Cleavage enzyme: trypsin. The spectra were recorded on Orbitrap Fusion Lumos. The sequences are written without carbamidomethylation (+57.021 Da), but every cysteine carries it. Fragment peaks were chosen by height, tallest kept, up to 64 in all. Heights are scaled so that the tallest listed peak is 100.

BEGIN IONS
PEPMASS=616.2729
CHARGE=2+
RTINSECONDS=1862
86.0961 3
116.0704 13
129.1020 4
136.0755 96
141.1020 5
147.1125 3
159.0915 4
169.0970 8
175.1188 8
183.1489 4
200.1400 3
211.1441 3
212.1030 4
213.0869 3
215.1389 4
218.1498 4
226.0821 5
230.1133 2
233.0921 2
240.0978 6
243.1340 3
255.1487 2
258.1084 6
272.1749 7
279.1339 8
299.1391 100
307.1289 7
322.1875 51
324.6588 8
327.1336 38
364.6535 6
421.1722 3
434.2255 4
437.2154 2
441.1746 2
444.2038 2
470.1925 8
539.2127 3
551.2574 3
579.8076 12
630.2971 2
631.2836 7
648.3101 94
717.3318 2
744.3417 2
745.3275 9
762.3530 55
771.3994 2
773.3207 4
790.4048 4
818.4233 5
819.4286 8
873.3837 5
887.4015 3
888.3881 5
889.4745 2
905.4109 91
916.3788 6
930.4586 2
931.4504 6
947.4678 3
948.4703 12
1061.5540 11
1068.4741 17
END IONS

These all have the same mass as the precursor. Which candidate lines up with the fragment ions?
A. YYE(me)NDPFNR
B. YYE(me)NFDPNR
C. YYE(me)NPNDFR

YYE(me)NPNDFR, candidate C. b and y ions with a match: 8 for A, 8 for B and 11 for C.

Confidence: 90%
Ion assignments:
- y1, 175.1188
- y2, 322.1875
- y3, 437.2154
- y4, 551.2574
- y5, 648.3101
- y5++, 324.6588
- y6, 762.3530
- y7, 905.4109
- y8, 1068.4741
- b2, 327.1336
- b3, 470.1925
- y5-H2O, 630.2971
- y5-NH3, 631.2836
- y6-H2O, 744.3417
- y6-NH3, 745.3275
- y7-H2O, 887.4015
- y7-NH3, 888.3881
- y7-H2O++, 444.2038
- a2, 299.1391
- internal NP, 212.1030
- internal E(me)N-CO, 230.1133
- internal E(me)N-H2O, 240.0978
- internal E(me)N, 258.1084
- internal YE(me)-CO, 279.1339
- internal YE(me), 307.1289
- internal YE(me)N, 421.1722
- internal NPND, 441.1746
- Y immonium, 136.0755